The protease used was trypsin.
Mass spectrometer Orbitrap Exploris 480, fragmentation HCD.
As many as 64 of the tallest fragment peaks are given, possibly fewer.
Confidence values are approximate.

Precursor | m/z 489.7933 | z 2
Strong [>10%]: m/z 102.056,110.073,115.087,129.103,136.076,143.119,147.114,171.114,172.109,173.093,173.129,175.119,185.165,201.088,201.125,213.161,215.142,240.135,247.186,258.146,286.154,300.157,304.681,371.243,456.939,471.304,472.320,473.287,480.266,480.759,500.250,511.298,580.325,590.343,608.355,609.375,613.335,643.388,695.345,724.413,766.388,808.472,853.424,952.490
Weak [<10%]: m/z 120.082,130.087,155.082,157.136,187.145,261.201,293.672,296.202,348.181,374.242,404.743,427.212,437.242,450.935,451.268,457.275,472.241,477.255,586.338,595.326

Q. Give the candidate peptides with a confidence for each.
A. AVSLPHGLGK, probability 0.99

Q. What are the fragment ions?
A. H immonium (110.073), y1-H2O (129.103), y1-NH3 (130.087), a2 (143.119), y1 (147.114), b2 (171.114), b3-H2O (240.135), b3 (258.146), y6^2 (304.681), y4 (374.242), y8^2 (404.743), y5 (511.298), y6 (608.355), y8 (808.472)

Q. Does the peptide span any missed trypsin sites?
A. The peptide contains none.